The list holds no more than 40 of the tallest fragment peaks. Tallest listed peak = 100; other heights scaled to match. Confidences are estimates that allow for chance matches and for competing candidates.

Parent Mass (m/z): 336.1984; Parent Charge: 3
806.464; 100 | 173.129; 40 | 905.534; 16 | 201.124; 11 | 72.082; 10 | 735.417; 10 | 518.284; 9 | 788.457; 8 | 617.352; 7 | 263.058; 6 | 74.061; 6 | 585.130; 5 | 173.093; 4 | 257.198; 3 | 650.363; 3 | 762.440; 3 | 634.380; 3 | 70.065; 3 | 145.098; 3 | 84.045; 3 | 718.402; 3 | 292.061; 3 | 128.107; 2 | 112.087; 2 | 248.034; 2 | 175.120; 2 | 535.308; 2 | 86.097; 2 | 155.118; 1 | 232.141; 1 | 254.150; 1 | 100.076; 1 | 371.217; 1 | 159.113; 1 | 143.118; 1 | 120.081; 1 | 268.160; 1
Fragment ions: y1 +R (175.120), y2 +G (232.141), y4 +FR (535.308), y4 2+ (268.160), y5 +V (634.380), y7 +AT (806.464), y8 +V (905.534), b2 +TV (201.124), y3-NH3 (371.217), y4-NH3 (518.284), y5-NH3 (617.352), y6-NH3 (718.402), y7-H2O (788.457), b3-H2O (254.150), a1 (74.061), a2 (173.129), int. AT-CO (145.098), int. AT (173.093), imm V (72.082), imm R-NH3 (112.087), imm F (120.081)
Candidate peptides: {"TVATVFRGR": "very high"}
Modifications: none | Explained intensity: 82% | Backbone bonds with an ion: 6 of 8 | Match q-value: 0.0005 | Protein's organism: Homo sapiens | Neutral mass: 1005.573 Da

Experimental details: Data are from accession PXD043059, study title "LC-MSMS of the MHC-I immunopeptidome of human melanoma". The sample derives from Homo sapiens. Prep note: protease digestion skipped. Acquisition instrument: orbitrap.